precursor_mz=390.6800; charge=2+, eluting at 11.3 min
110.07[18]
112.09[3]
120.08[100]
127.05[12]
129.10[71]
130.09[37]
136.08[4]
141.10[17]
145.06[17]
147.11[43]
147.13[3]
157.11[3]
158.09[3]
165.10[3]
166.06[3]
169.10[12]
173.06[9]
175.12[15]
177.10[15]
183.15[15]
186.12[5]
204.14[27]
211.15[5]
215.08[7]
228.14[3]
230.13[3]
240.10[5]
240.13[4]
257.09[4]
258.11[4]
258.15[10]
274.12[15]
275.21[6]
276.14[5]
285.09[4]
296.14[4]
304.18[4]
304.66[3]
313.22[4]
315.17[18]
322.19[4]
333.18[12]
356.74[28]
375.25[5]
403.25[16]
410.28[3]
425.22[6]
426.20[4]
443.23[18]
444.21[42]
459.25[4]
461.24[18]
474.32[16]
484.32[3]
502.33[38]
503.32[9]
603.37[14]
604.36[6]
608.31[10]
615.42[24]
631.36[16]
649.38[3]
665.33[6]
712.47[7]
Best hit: DGFQEGK
Estimated probability: 99%
Calculated monoisotopic mass: 779.3450 Da; Explained intensity: 53%; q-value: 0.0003; Stretches of unproven order: none
Annotation:
120.08  imm. F
129.10  y1-H2O
130.09  y1-NH3
145.06  a2
147.11  y1
173.06  b2
186.12  y2-H2O
204.14  y2
240.10  int. QE-H2O
258.11  int. QE
276.14  int. FQ
296.14  y5-NH3 2+
304.66  y5 2+
315.17  y3-H2O
333.18  y3
443.23  y4-H2O
444.21  y4-NH3
461.24  y4
608.31  y5
665.33  y6

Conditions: Proteolysis: trypsin. The technique used to fragment the peptides was HCD.